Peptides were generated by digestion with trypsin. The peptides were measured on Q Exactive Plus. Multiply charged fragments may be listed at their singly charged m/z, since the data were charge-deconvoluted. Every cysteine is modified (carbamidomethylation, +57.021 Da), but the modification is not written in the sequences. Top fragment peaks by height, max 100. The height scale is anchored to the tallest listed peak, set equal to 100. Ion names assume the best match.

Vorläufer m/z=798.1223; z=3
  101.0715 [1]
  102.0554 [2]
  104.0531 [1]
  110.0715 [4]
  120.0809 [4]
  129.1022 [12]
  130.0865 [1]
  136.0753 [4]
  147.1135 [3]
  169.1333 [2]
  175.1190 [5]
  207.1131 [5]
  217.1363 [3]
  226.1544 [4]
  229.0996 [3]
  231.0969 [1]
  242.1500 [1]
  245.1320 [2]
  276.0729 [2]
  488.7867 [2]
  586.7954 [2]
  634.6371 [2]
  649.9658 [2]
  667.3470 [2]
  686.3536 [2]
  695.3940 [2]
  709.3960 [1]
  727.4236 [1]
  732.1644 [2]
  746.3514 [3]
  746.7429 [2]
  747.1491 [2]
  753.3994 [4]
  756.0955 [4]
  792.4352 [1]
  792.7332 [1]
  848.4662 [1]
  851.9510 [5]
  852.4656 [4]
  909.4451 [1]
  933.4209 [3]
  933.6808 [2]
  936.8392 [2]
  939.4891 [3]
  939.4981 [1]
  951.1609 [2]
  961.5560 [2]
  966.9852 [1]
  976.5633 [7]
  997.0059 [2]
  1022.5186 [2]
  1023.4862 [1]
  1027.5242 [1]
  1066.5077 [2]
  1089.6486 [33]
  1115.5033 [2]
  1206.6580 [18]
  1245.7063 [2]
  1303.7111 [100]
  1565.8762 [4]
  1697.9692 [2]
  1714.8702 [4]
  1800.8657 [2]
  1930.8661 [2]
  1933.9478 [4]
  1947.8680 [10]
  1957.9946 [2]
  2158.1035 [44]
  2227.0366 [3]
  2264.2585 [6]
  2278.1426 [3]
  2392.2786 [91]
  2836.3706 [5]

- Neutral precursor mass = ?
  Evaluating 3 × (m/z − 1.00728) gives 2391.345 Da.

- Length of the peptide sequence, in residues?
  Length: 22 residues.

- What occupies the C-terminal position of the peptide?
  That is arginine (R).

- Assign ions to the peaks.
  101.0715,immonium Q
102.0554,immonium E
104.0531,immonium M
110.0715,immonium H
175.1190,y1
217.1363,int(ML-CO)
226.1544,b2
229.0996,int(PM)
242.1500,int(LQ)
245.1320,int(ML)
488.7867,b9²⁺
695.3940,b6
753.3994,y6
792.4352,b7
852.4656,y7
939.4981,y8
976.5633,b9
1089.6486,b10
1206.6580,y11
1303.7111,y12
1697.9692,y16
2264.2585,y21

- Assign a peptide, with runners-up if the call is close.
  #1 KPPMLQPLALPPGLSVHQALER (99%)